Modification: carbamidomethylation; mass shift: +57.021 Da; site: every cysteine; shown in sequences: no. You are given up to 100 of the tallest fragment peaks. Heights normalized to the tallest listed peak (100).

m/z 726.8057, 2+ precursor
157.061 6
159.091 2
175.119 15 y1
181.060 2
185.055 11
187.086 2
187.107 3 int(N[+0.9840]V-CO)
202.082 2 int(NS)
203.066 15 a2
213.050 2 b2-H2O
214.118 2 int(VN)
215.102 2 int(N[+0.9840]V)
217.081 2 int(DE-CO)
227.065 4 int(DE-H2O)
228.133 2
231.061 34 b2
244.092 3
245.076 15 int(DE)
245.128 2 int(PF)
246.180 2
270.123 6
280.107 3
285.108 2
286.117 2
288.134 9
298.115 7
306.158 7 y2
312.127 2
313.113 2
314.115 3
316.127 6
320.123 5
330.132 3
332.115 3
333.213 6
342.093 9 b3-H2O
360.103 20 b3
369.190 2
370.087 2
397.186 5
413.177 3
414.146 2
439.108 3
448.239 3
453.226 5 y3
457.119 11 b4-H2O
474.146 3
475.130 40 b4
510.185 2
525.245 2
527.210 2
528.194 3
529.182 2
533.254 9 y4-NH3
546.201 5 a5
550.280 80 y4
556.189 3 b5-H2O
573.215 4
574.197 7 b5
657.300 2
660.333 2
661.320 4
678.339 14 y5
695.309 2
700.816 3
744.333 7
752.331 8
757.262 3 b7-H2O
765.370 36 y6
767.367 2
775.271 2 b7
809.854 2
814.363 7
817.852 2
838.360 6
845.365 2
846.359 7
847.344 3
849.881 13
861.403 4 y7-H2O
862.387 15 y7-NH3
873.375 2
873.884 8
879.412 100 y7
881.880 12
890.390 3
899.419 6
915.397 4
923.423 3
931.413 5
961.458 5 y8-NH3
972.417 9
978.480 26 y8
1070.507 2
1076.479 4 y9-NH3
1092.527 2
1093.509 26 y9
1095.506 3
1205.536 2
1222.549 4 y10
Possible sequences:
  DDEN[+0.9840]VNSQPFMR | confident
Modifications: deamidation on N4 | Chemical formula: C59H89N17O24S | Bond coverage: 10 of 11 | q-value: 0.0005 | Observed mass: 1451.597 Da

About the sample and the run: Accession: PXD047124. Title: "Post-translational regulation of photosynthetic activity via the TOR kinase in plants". Material from Nicotiana benthamiana was analysed. Sample details: material: leaf; treatment: vehicle (DMSO). Proteins were cut into peptides with trypsin. Acquisition details: instrument Q Exactive, fragmentation HCD.